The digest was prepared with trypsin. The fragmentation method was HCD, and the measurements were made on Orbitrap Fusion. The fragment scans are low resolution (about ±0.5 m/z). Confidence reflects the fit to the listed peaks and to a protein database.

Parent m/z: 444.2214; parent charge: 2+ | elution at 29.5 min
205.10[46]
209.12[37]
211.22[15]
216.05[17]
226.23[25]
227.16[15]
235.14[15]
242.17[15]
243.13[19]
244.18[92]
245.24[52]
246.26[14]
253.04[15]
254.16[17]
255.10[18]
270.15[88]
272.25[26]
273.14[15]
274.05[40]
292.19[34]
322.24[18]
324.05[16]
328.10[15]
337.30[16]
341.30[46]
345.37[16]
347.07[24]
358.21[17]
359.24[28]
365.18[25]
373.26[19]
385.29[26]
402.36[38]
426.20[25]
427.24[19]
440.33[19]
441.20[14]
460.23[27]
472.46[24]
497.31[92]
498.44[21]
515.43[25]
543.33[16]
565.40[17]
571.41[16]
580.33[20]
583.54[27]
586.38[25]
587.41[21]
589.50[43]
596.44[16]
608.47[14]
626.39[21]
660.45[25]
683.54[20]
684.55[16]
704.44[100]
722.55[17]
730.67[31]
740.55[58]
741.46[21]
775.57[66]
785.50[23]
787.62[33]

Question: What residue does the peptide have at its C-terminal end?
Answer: Asparagine, written N.

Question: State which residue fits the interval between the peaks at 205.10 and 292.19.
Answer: The separation is 87.09, consistent with serine (S) at residue mass 87.03.

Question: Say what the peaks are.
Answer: 270.15 = y2; 341.30 = y3; 440.33 = y4; 497.31 = y5; 596.44 = y6; 683.54 = y7; 740.55 = y8; 205.10 = b2; 292.19 = b3; 373.26 = b4-H2O; 498.44 = y5 isotope; 741.46 = y8 isotope

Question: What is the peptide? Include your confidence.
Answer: FGSVGVAHN 0.99

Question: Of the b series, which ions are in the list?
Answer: b2 and b3.

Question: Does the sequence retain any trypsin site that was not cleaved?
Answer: There are none.

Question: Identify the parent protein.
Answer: Amidophosphoribosyltransferase 2, chloroplastic (ASE2, Q9STG9), residues 180 to 188; the same sequence is also encoded elsewhere (other genes: 1).